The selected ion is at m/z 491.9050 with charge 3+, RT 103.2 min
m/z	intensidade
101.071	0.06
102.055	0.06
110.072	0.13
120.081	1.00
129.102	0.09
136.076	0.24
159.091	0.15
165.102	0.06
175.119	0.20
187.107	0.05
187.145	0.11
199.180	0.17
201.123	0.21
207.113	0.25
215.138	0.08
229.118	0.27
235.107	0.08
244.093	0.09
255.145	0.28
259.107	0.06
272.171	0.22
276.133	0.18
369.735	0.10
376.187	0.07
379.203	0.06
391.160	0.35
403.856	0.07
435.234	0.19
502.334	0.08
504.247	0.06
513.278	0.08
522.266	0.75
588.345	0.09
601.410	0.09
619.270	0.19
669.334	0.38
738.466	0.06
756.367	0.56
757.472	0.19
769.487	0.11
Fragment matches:
imm. Q	101.071
imm. E	102.055
imm. F	120.081
imm. Y	136.076
y(1)	175.119
internal-VS	187.107
a(2)	201.123
internal-SF-CO	207.113
b(2)	229.118
internal-SF	235.107
internal-QD	244.093
y(2)-NH3	255.145
y(2)	272.171
internal-FQ	276.133
b(3)	376.187
internal-FQD	391.160
y(3)	435.234
b(4)	504.247
y(4)	522.266
b(5)	619.270
y(5)	669.334
y(6)	756.367
Sequences that fit: {"VEFQDVSFSYPR": 0.99}
Molecular formula: C68H96N16O21; Precursor error: -0.3 ppm; Intensity explained: 76%; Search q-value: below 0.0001

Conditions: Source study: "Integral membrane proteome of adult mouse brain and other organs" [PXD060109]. Species sampled: Mus musculus. Conditions of this sample: genotype: wild type; material: spleen; extract: integral membrane fraction (carbonate-extracted); time: adult. The enzyme used for digestion was trypsin.